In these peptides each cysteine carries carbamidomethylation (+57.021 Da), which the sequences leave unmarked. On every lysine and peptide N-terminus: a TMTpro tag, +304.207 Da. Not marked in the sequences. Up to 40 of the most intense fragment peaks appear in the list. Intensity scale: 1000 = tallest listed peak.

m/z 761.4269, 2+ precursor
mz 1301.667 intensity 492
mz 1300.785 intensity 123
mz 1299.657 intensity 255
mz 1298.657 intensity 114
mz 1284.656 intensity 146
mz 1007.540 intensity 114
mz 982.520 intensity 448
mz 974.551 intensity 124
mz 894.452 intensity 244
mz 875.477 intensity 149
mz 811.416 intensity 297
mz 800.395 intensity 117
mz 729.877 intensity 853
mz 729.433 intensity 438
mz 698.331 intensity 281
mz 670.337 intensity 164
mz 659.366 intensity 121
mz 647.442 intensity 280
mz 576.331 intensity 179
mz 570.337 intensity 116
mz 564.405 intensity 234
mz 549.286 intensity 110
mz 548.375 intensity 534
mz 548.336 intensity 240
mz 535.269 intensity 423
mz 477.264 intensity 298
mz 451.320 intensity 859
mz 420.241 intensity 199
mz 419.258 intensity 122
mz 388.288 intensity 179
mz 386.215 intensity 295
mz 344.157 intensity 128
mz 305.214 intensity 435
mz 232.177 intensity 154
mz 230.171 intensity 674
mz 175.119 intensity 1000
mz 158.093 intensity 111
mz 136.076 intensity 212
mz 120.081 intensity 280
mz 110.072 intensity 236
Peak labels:
- 136.076: imm. Y
- 305.214: tag ion
- 420.241: b1+
- 451.320: y1+
- 535.269: b2+
- 564.405: y2+
- 647.442: y3-CH4SO+
- 670.337: a3+
- 698.331: b3+
- 729.433: prec-CH4SO++
- 811.416: b4+
- 894.452: b5-CH4SO+
- 1007.540: b6-CH4SO+
Assignment: DDYLM(ox)IK
P(correct): 0.99
Alternatives: none found
Mods: oxidation on M5; Elemental formula: C56[13C]14H114N10[15N]4O20S; Calculated monoisotopic mass: 1520.8406 Da; Precursor error: -0.9 ppm; Explained intensity: 35%; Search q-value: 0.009; Observed mass: 1520.839 Da; Residues the ladder does not order: none

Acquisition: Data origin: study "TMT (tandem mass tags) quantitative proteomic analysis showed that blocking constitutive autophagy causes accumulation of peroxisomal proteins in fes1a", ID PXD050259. Taxonomy: Arabidopsis thaliana. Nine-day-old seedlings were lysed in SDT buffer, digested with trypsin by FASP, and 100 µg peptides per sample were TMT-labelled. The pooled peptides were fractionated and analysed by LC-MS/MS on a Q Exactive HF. Recorded for this sample: material: seedlings; medium: MS solid medium. Enzymatic digestion was performed using trypsin. The instrument in this experiment was Q Exactive HF; ions were fragmented by HCD.